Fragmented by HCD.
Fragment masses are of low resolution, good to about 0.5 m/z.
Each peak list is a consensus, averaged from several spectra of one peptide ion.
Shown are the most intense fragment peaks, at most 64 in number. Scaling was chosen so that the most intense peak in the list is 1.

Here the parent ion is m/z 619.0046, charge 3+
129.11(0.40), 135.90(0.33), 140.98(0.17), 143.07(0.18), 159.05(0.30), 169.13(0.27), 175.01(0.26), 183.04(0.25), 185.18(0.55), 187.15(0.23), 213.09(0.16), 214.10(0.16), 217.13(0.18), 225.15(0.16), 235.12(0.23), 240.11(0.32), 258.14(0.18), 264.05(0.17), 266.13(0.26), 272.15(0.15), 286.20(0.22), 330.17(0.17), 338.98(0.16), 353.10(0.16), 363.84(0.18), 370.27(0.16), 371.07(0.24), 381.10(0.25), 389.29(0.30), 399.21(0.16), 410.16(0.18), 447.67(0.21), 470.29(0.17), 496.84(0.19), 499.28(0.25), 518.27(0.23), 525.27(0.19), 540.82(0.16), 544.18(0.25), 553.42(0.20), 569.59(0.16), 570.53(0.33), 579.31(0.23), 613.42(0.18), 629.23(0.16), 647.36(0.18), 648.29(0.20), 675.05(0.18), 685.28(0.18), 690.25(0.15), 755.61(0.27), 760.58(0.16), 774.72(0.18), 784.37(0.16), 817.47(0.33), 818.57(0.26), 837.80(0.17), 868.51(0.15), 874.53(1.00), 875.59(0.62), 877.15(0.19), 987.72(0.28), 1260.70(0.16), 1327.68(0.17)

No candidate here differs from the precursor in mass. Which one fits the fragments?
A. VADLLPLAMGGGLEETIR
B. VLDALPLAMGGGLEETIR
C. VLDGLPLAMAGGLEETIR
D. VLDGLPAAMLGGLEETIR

Pick D, VLDGLPAAMLGGLEETIR. Match counts for b and y ions: 10 for A, 10 for B, 10 for C and 12 for D.

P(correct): 99%
Interpreted peaks:
y1 175.01
a2 185.18
b2 213.09
y3 389.29
a5 470.29
y4 518.27
y5 647.36
y15-H2O^2 755.61
y6 760.58
b16^2 784.37
y7 817.47
b9 868.51
y8 874.53
y8 iso1 875.59
y9 987.72
y12 1260.70